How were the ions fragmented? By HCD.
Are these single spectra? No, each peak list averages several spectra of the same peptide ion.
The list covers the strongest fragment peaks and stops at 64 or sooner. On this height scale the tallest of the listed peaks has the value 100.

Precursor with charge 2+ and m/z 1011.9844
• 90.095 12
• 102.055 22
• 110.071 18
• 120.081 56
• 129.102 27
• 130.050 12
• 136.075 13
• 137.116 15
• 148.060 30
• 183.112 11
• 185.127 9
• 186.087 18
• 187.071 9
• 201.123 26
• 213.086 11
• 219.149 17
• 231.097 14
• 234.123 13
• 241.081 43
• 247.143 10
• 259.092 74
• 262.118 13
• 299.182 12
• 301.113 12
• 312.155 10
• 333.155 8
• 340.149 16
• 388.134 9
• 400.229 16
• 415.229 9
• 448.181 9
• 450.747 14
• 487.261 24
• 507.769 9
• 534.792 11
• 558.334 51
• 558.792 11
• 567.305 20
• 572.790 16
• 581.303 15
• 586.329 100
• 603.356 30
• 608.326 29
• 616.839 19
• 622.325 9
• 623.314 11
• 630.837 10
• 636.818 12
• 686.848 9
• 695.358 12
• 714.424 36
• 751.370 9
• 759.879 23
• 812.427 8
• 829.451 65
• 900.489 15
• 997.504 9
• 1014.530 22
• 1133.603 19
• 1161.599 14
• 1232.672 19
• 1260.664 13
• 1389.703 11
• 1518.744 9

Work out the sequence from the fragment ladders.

Precursor (2+) at m/z 1011.9844: neutral mass 2021.954 Da.

In the b series, reading runs from the N-terminus and begins at a proton (1.007):
b? 299.182: +298.175 = an open gap
b? 400.229: +101.047 = T
b? 487.261: +87.032 = S
b? 586.329: +99.068 = V
b? 714.424: +128.095 = K
b? 829.451: +115.027 = D
b? 900.489: +71.038 = A
b? 1014.530: +114.041 = N
b? 1161.599: +147.069 = F
b? 1260.664: +99.065 = V
b? 1389.703: +129.039 = E
b? 1518.744: +129.041 = E
Mass difference, last b ion to MH+ minus H2O: 486.21 = an open gap

The steps fix [gap 298.175]TSVKDANFVEE[gap 486.21], where a mass stands for residues that they leave open.

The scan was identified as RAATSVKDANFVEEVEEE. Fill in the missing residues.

RAA weighs 298.175, for the gap of 298.175.
VEEE weighs 486.196, for the gap of 486.21.
Calculated mass 2021.954 Da; observed 2021.954 Da.

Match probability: 0.99
Peak identities:
586.329: b6
259.092: y2-18
829.451: b8
120.081: immonium F
558.334: a6
714.424: b7
148.060: y1
487.261: b5
759.879: b14^2
102.055: immonium E
1014.530: b10
1133.603: a11
1232.672: a12
186.087: int(AN)
219.149: int(FV-28)
400.229: b4
572.790: b11-17^2
581.303: b11^2
900.489: b9
1161.599: b11
450.747: b9^2
234.123: int(NF-28)
1260.664: b12
262.118: int(NF)
695.358: b13^2
301.113: int(DAN)
130.050: y1-18
299.182: b3
1389.703: b13
247.143: int(FV)
630.837: b12^2
187.071: int(DA)
507.769: b10^2
448.181: int(DANF)
751.370: b14-17^2
388.134: y3-18
997.504: b10-17
1518.744: b14
622.325: b12-17^2
686.848: b13-17^2
333.155: int(ANF)
812.427: b8-17